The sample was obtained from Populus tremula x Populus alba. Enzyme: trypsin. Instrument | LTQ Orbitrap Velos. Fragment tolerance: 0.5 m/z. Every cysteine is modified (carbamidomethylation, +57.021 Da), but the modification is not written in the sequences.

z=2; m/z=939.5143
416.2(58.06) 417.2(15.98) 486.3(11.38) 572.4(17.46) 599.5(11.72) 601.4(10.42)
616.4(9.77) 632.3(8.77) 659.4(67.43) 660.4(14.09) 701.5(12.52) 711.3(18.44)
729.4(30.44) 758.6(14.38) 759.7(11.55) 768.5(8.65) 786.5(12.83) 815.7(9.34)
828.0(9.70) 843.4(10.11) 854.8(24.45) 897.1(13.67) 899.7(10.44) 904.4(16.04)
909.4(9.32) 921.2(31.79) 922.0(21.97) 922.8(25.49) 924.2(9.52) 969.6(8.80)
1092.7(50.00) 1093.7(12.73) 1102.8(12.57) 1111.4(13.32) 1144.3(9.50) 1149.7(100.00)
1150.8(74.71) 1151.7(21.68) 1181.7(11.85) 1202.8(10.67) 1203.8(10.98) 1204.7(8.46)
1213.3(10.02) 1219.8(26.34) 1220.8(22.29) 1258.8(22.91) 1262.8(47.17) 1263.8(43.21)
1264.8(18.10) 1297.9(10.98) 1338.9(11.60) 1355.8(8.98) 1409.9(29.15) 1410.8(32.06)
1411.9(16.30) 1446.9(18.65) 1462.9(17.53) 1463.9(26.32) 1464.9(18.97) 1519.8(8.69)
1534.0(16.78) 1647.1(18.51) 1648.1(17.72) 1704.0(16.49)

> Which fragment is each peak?
416.2 y4+, 572.4 y6+ +GV, 659.4 y7+ +S, 758.6 y8+ +V, 921.2 y9+ +Y, 1092.7 y11+ +GN, 1149.7 y12+ +G, 1262.8 y13+ +L, 1409.9 y14+ +F, 854.8 y17++ +QGL, 616.4 b6+, 729.4 b7+ +L, 786.5 b8+ +G, 843.4 b9+ +G, 1219.8 b12+ +NYV, 1462.9 b15+ +SGV, 1534.0 b16+ +A, 1647.1 b17+ +L, 1704.0 b18+ +G, 599.5 b6-NH3+, 768.5 b8-H2O+, 1102.8 b11-H2O+, 1202.8 b12-NH3+, 701.5 a7+, 417.2 y4+ 13C, 660.4 y7+ 13C, 922.0 y9+ 13C, 1093.7 y11+ 13C, 1150.8 y12+ 13C, 1220.8 b12+ 13C, 1263.8 y13+ 13C, 1410.8 y14+ 13C, 1648.1 b17+ 13C

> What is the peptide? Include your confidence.
GLQGLFLGGNYVSGVALGR (0.99)